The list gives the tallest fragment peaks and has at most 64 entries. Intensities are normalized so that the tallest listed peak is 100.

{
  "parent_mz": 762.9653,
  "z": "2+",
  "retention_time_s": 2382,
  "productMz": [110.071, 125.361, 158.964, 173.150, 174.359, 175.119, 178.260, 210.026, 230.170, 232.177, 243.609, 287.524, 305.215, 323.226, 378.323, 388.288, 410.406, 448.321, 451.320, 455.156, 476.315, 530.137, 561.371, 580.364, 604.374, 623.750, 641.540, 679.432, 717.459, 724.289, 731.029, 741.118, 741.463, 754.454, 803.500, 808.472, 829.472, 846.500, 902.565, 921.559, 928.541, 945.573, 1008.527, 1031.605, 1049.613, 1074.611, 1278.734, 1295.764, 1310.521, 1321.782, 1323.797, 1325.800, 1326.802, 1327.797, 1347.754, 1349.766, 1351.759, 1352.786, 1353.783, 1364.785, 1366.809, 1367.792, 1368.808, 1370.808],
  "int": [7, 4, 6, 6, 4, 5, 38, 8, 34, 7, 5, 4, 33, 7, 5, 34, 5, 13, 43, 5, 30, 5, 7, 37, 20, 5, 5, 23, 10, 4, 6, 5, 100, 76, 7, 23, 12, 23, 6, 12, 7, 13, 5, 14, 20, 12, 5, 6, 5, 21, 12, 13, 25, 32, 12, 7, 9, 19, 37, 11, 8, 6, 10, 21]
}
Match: (tmtpro)-LWLEVEK(tmtpro)
Estimated confidence: confident, 98%
Calculated monoisotopic mass: 1523.9209 Da
Precursor error: -3.2 ppm
Matched intensity: 32%
Bond coverage: 5 of 6
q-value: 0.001
Stretches of unproven order: L1-W2
Assigned peaks: 451.32 is y1; 580.36 is y2; 679.43 is y3; 808.47 is y4; 921.56 is y5; 604.37 is b2; 717.46 is b3; 846.50 is b4; 945.57 is b5; 1074.61 is b6; 754.45 is p-NH3 2+; 305.22 is whole tag

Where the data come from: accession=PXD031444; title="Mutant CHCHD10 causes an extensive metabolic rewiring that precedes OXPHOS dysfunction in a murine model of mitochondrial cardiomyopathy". Sample: Mus musculus. Sample conditions: material: heart. Proteins were proteolysed with trypsin. Spectra from Orbitrap Fusion Lumos, fragmentation method HCD.